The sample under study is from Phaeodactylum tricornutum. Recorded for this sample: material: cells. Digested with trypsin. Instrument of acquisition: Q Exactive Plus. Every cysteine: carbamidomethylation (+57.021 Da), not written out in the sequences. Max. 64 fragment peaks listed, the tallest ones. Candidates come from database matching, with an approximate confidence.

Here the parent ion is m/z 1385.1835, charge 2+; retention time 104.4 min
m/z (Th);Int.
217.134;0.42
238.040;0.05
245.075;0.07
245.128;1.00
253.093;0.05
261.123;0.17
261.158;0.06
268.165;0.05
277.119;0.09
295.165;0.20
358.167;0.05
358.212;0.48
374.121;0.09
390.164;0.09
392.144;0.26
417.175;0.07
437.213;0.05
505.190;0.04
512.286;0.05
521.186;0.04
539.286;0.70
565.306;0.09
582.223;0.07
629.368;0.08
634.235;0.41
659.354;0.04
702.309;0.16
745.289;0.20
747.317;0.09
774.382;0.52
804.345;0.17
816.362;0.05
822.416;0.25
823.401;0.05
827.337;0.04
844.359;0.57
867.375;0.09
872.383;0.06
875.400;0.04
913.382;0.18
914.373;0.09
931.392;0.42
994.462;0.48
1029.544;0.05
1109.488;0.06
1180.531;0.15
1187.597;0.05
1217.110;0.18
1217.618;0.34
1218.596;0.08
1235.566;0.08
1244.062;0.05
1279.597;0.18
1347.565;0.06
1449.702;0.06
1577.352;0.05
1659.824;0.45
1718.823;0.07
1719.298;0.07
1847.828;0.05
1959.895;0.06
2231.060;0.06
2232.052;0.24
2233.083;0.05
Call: HDSQNYVSPGFDGLDTLITGLPFLY 0.90
Calculated mass: 2768.3334 Da
Matched intensity: 32%
Taxon: Phaeodactylum tricornutum
Fragment assignments: 253.09 (b2+) | 268.17 (GLP internal) | 295.17 (y2+) | 358.21 (LPF internal) | 417.18 (PGFD internal) | 539.29 (y4+) | 582.22 (b5+) | 745.29 (b6+) | 816.36 (a7+) | 827.34 (b7-NH3+) | 844.36 (b7+) | 867.38 (b16++) | 913.38 (b8-H2O+) | 914.37 (b8-NH3+) | 931.39 (b8+) | 1347.57 (b12+) | 1959.90 (b18+) | 2231.06 (b21+)